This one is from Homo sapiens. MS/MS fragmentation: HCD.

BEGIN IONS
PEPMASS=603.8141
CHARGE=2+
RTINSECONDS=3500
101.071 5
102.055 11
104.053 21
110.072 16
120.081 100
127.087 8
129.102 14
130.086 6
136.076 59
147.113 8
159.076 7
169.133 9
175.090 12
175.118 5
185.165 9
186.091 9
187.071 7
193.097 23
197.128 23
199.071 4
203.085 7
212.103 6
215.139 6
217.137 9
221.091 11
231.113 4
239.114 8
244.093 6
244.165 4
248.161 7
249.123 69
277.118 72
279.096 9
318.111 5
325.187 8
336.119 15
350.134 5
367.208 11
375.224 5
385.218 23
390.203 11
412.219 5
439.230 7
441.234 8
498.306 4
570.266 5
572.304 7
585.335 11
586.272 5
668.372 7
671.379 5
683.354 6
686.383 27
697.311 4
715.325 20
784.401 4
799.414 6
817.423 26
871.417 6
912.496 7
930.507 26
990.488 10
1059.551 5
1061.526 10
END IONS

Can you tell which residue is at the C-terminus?
That is lysine (K).

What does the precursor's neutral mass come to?
Applying (m/z − 1.00728) × 2 yields 1205.614 Da.

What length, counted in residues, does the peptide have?
A total of 10 residues.

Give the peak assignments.
  147.113 y1+
  248.161 y2+
  385.218 y3+
  498.306 y4+
  585.335 y5+
  686.383 y6+
  817.423 y7+
  930.507 y8+
  1059.551 y9+
  277.118 b2+
  390.203 b3+
  129.102 y1-H2O+
  130.086 y1-NH3+
  367.208 y3-H2O+
  668.372 y6-H2O+
  799.414 y7-H2O+
  912.496 y8-H2O+
  249.123 a2+
  239.114 internal HT
  439.230 internal TSLH
  102.055 immonium E
  104.053 immonium M
  110.072 immonium H
  120.081 immonium F

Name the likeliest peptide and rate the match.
{"FELMTSLHTK": 0.99}

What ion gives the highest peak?
m/z 120.081 = immonium F; the immonium ion of phenylalanine.

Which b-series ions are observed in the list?
b2 and b3.

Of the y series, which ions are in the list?
y1, y2, y3, y4, y5, y6, y7, y8 and y9.

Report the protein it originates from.
Proteasome activator complex subunit 1 (PSME1, Q06323), residues 157 to 166.